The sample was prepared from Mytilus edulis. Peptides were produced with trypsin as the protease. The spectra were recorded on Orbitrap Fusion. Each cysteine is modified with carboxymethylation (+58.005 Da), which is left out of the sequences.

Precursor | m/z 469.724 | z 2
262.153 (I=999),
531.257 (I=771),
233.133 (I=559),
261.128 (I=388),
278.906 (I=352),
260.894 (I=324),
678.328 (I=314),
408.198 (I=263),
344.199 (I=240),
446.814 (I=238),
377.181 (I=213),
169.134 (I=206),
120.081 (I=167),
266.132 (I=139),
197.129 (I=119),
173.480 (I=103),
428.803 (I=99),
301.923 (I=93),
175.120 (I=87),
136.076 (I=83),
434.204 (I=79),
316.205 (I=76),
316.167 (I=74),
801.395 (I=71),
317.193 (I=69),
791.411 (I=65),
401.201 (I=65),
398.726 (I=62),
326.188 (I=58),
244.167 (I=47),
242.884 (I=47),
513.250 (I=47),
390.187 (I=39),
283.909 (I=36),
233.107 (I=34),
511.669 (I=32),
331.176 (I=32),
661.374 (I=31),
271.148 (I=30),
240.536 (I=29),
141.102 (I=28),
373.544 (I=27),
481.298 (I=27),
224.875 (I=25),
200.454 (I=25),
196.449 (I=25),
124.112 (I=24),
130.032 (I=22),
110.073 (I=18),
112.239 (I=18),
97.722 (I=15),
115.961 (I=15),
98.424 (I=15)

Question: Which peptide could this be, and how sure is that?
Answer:
- M[Oxidation]LFPGN[Deamidated]SR 0.99

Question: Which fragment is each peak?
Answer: [(175.12, "y1+"), (262.15, "y2+"), (377.18, "y3+"), (434.20, "y4+"), (531.26, "y5+"), (266.13, "y5++"), (678.33, "y6+"), (791.41, "y7+"), (261.13, "b2+"), (408.20, "b3+"), (513.25, "y5-H2O+"), (197.13, "b2-CH4SO+"), (344.20, "b3-CH4SO+"), (390.19, "b3-H2O+"), (233.13, "a2+"), (120.08, "imm. F")]